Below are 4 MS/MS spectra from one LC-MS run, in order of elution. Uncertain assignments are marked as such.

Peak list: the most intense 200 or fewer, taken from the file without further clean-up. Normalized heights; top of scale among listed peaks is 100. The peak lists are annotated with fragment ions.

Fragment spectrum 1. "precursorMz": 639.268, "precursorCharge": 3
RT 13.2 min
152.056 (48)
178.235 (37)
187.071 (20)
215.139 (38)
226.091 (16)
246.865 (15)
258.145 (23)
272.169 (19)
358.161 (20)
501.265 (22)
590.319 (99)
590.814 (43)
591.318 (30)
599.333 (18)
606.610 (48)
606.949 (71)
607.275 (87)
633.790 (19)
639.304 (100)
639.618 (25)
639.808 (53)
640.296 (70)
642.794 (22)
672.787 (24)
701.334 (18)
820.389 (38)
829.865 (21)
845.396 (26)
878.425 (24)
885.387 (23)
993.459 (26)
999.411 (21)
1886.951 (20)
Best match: no peptide assigned

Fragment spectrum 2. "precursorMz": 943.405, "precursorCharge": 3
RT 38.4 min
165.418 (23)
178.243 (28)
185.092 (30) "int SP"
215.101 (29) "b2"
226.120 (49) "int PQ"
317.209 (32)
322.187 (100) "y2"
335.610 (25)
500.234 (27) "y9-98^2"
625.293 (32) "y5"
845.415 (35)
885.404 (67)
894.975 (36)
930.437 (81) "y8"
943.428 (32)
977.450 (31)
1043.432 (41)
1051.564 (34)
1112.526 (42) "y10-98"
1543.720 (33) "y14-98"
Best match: VDSSTNSSPSPQQSESLS[Phospho]PAHTSDFR
Posterior probability: 0.80

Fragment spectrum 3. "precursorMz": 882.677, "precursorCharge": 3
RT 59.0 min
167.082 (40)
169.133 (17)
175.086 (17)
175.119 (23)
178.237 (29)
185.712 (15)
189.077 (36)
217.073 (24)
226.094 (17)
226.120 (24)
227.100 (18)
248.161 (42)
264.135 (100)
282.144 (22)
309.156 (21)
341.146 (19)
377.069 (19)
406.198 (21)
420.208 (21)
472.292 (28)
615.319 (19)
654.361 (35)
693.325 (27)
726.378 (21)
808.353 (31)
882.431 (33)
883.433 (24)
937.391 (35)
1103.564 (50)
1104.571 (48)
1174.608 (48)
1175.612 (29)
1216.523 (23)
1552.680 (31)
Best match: no confident match

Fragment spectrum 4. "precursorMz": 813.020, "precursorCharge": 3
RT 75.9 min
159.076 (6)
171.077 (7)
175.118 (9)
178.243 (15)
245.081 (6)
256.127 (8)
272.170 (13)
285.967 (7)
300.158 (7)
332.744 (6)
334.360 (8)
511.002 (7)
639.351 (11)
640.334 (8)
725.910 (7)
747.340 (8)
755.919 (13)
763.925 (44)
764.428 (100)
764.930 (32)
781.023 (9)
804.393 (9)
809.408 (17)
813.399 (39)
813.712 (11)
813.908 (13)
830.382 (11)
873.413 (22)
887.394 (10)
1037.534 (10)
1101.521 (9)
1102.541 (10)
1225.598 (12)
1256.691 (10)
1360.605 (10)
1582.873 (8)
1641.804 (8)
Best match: not identified

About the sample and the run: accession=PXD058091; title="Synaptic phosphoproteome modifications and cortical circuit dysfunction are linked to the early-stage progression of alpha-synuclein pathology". Sample organism: Mus musculus. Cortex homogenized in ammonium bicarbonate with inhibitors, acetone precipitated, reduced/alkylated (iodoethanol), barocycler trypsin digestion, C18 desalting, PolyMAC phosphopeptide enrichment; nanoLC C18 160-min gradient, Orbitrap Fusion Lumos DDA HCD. Experimental condition: strain: C57; material: sensorimotor cortex homogenate; treatment: alpha-synuclein preformed fibrils; time: 3 months post-injection; extract: phosphopeptide enrichment (PolyMAC). Proteins were subjected to digestion with trypsin. The instrument in this experiment was Orbitrap Fusion Lumos; ions were fragmented by HCD.